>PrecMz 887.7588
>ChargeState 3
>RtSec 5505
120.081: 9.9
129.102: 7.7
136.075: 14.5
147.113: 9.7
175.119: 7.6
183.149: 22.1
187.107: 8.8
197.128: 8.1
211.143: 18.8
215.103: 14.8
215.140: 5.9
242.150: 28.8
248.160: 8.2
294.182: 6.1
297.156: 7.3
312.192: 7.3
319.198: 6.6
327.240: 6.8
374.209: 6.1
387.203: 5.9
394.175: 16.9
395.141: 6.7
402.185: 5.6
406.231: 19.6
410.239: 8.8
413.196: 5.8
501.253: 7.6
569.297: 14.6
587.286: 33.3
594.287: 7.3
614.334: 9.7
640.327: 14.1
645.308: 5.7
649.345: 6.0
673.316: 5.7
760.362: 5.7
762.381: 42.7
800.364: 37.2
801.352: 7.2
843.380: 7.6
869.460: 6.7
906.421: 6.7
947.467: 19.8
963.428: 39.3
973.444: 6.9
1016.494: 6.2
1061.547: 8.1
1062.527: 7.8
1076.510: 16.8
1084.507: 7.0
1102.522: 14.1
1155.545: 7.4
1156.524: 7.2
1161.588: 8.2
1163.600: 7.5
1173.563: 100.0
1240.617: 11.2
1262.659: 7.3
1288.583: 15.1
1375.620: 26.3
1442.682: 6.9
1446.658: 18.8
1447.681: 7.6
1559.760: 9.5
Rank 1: GAIIC(+57.02)VGSGASEIASDPLYC(+57.02)AYSATK [0.99]
Modifications: carbamidomethylation on C5 and carbamidomethylation on C20
Elemental formula: C114H181N29O40S2
Theoretical neutral mass: 2660.2462 Da
Intensity explained: 60%
Cleavages seen: 16 of 25
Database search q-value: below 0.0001
Taxon: Toxoplasma gondii
Peak annotations:
y1-H2O 129.102
Y immonium 136.075
y1 147.113
int(PL-CO) 183.149
int(PL) 211.143
b3 242.150
y2 248.160
y3 319.198
int(PLY) 374.209
int(YC(+57.02)A) 395.141
y4 406.231
y5 569.297
y10^2+ 587.286
b6 614.334
y6 640.327
y7 800.364
y8 963.428
y9 1076.510
b12-H2O 1084.507
b12 1102.522
y10-H2O 1155.545
y10-NH3 1156.524
y10 1173.563
y11 1288.583
y12 1375.620
y13 1446.658

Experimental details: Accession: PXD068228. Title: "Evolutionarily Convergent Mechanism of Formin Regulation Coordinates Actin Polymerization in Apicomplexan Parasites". Species of origin: Toxoplasma gondii ME49. Sample conditions: strain: ME49; extract: in-gel tryptic digest. Proteins were cut into peptides with trypsin. Run on Orbitrap Eclipse.